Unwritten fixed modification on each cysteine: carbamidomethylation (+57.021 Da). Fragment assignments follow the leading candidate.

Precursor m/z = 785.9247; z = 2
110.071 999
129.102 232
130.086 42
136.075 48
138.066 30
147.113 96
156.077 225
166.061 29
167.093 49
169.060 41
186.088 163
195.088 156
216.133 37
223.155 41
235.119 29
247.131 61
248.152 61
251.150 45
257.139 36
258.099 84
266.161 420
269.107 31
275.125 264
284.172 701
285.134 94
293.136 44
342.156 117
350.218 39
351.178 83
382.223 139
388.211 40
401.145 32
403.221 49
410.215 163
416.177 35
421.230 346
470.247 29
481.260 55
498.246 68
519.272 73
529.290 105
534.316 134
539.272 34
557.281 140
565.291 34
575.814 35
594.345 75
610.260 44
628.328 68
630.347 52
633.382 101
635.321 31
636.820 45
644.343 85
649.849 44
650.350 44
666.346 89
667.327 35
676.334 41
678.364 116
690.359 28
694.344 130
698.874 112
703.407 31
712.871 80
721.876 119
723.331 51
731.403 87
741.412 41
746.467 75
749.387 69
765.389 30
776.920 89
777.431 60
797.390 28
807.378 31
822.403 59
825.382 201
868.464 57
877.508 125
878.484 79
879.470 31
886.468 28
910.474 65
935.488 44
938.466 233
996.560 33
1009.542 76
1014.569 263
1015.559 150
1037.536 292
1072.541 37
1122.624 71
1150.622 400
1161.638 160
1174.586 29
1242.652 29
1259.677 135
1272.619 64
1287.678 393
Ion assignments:
* 147.11 = y_1 +K
* 284.17 = y_2 +H
* 421.23 = y_3 +H
* 534.32 = y_4 +I
* 633.38 = y_5 +V
* 746.47 = y_6 +I
* 877.51 = y_7 +M
* 1014.57 = y_8 +H
* 1161.64 = y_9 +F
* 649.85 = y_10(2+) +H
* 678.36 = y_11(2+) +G
* 216.13 = b_2 +SK
* 410.22 = b_4 +GH
* 557.28 = b_5 +F
* 694.34 = b_6 +H
* 825.38 = b_7 +M
* 938.47 = b_8 +I
* 1037.54 = b_9 +V
* 519.27 = b_9(2+)
* 1150.62 = b_10 +I
* 575.81 = b_10(2+)
* 1287.68 = b_11 +H
* 644.34 = b_11(2+)
* 712.87 = b_12(2+) +H
* 129.10 = y_1-H2O
* 130.09 = y_1-NH3
* 266.16 = y_2-H2O
* 403.22 = y_3-H2O
* 539.27 = b_5-H2O
* 676.33 = b_6-H2O
* 807.38 = b_7-H2O
* 382.22 = a_4
* 529.29 = a_5
* 666.35 = a_6
* 797.39 = a_7
* 910.47 = a_8
* 1009.54 = a_9
* 1122.62 = a_10
* 1259.68 = a_11
* 776.92 = parent-H2O(2+)
* 167.09 = internal GH-CO
* 195.09 = internal GH
* 223.16 = internal IH-CO
* 247.13 = internal HH-CO
* 251.15 = internal IH
* 257.14 = internal HF-CO
* 269.11 = internal HM
* 275.13 = internal HH
* 285.13 = internal HF
* 342.16 = internal GHF
* 350.22 = internal VIH
* 388.21 = internal IHH
* 416.18 = internal FHM
* 481.26 = internal HMIV
* 110.07 = imm. H
* 650.35 = y_10(2+) iso1
Assignment: SKGHFHMIVIHHK (secure, 99%)
Modified residues: none
Molecular formula: C72H111N23O15S
Precursor mass error: -0.1 ppm
Protein match: Semenogelin-2 (SEMG2, Q02383)
Protein positions: 119-131
Protein's organism: Homo sapiens
Precursor neutral mass: 1569.835 Da
Stretches of unproven order: S1-K2

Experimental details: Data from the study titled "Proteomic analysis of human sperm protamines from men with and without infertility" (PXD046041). Sample source (organism): Homo sapiens. Enzyme used for proteolysis: trypsin. MS used: Orbitrap Fusion Lumos.